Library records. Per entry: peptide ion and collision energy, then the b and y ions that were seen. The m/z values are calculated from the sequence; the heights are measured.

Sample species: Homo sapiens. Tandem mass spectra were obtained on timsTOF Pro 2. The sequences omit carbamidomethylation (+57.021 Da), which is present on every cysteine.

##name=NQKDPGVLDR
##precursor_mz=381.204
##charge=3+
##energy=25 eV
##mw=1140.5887
|m/z|rel_int|ion|
|:---|:---|:---|
|403.230|100|y3|
|559.320|48|y5|
|656.373|45|y6|
|290.146|38|y2|
|502.298|33|y4|
|292.145|27|b5^2|
|640.305|27|b6|
|450.251|22|y8^2|
|386.203|20|y7^2|
|486.231|17|b4|
|328.690|16|y6^2|
|243.109|16|b2|
|739.373|11|b7|
|771.400|11|y7|
|243.619|7|b4^2|
|371.204|7|b3|
END

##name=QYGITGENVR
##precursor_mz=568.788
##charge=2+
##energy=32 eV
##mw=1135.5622
|m/z|rel_int|ion|
|:---|:---|:---|
|574.294|100|y5|
|1008.511|100|y9|
|675.342|88|y6|
|517.273|55|y4|
|788.426|44|y7|
|274.187|40|y2|
|388.230|14|y3|
|462.235|12|b4|
|845.448|12|y8|
END

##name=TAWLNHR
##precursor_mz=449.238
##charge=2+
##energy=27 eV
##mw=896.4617
|m/z|rel_int|ion|
|:---|:---|:---|
|539.305|100|y4|
|725.384|42|y5|
|426.221|33|y3|
|312.178|28|y2|
|796.421|18|y6|
END

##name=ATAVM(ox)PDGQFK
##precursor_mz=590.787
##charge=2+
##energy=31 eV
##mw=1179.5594
|m/z|rel_int|ion|
|:---|:---|:---|
|691.341|100|y6|
|594.288|33|y5|
|479.261|30|y4|
|838.376|28|y7|
|937.445|25|y8|
|1008.482|25|y9|
|490.233|21|b5|
|244.129|19|b3|
|343.198|10|b4|
|294.181|5|y2|
|1109.530|5|y10|
END

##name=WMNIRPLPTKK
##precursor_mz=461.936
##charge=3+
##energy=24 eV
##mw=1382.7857
|m/z|rel_int|ion|
|:---|:---|:---|
|476.819|100|y8^2|
|599.360|82|y10^2|
|473.308|61|y4|
|952.630|59|y8|
|420.277|55|y7^2|
|1066.673|44|y9|
|533.840|42|y9^2|
|318.127|15|b2|
END